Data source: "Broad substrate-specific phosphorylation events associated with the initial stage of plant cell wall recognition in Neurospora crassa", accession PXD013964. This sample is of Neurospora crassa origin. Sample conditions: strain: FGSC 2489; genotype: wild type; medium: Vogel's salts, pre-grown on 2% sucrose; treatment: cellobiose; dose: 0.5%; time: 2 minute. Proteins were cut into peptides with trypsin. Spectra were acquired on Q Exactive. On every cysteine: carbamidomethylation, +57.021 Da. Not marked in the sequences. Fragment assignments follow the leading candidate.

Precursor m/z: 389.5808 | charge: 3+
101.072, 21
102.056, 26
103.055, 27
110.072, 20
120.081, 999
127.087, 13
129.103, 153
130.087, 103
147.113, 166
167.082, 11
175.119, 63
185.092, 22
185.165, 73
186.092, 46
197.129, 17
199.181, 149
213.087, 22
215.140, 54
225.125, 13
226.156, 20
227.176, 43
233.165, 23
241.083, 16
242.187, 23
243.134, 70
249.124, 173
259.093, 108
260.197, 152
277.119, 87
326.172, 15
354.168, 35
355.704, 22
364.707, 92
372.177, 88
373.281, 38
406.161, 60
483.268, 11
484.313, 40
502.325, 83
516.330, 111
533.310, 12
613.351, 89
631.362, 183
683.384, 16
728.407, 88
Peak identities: 175.119 is y1 +R; 516.330 is y5; 728.407 is y7 +PD; 364.707 is y7++; 227.176 is b2 +LI; 355.704 is y7-H2O++; 199.181 is a2
Peptide matches: {"LIIVPDGGVKR": 0.99}
Mods: none
Formula: C53H95N15O14
Precursor mass error: +1.9 ppm
Explained intensity: 15%
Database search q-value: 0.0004
Protein match: Allantoicase (alc-1, P18407)
Location: 335-345
Order not shown by the fragments: I3-V4, P5-D6, G7-K10